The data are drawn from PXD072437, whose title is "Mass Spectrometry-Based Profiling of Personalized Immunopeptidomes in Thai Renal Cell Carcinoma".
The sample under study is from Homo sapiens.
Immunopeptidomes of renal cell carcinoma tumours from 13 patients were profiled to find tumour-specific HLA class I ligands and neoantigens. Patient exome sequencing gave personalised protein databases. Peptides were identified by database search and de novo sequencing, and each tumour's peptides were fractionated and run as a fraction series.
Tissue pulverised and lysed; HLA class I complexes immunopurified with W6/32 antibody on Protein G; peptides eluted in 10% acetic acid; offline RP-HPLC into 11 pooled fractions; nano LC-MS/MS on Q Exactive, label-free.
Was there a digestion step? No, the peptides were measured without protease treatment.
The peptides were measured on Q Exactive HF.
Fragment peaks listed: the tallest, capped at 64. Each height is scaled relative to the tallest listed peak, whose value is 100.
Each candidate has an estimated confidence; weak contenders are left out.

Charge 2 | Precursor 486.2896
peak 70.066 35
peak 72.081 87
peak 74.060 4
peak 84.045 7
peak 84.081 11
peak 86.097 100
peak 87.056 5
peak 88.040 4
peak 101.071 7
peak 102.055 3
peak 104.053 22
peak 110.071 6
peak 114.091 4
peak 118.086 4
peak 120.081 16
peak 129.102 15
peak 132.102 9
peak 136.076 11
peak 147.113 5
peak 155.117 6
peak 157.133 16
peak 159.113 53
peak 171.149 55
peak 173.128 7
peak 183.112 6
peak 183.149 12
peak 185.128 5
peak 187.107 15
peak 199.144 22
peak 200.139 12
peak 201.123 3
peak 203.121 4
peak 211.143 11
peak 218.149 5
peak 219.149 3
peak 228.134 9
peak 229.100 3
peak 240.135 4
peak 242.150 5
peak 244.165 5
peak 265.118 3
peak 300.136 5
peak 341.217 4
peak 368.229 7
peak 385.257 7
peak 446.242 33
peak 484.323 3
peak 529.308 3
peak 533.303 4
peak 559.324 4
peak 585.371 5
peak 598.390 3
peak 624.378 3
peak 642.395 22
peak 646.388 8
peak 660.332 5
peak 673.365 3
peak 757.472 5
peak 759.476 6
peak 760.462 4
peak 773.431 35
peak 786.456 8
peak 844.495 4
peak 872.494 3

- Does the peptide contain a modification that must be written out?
  No reportable modification.

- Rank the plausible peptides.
  VVMGTVPRL, probability 0.99

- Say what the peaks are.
  immonium P (70.066), immonium V (72.081), immonium T (74.060), immonium L/I (86.097), immonium M (104.053), y1-H2O (114.091), y1 (132.102), a2 (171.149), int TV-CO (173.128), int TV-H2O (183.112), b2 (199.144), int TV (201.123), y3-NH3 (368.229), y3 (385.257), y4 (484.323), y5 (585.371), y6-H2O (624.378), y6 (642.395), y7 (773.431), y8 (872.494)